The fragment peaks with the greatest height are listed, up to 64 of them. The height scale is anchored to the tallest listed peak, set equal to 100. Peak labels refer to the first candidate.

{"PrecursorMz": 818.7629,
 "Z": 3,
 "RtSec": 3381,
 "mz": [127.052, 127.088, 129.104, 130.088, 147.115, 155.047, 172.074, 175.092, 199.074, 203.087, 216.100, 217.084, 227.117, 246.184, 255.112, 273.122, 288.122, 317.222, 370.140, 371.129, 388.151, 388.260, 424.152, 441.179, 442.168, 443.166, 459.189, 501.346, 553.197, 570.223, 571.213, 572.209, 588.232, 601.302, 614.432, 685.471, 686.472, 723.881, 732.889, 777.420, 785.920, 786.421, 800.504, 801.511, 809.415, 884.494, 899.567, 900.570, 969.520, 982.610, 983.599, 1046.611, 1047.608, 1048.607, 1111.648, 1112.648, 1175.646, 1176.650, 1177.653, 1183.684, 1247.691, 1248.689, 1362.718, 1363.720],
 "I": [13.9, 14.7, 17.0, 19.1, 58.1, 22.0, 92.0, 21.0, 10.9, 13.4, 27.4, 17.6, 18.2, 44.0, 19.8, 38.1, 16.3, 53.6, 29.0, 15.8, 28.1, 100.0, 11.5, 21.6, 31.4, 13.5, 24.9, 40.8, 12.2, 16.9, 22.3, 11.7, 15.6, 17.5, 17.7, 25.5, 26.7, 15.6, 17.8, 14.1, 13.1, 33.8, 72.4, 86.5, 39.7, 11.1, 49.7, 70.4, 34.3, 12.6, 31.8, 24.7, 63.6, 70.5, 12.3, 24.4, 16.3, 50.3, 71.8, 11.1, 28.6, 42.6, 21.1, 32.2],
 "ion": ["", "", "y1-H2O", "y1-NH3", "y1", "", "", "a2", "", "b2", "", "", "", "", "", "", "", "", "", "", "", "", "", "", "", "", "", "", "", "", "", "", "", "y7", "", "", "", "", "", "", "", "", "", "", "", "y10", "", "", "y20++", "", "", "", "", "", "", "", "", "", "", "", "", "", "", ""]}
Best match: AMTNVSFNVEAGHIVGLIGPN[Deamidated]GAGK (confidence 35%)

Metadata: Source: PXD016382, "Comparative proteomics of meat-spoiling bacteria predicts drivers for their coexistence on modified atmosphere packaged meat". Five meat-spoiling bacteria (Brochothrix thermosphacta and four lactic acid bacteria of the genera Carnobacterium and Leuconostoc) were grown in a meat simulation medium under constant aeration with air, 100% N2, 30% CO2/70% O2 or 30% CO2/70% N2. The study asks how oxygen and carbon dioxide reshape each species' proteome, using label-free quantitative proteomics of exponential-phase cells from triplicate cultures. Protein digestion was performed with trypsin. Spectra were acquired by HCD fragmentation; the instrument was Q Exactive HF-X.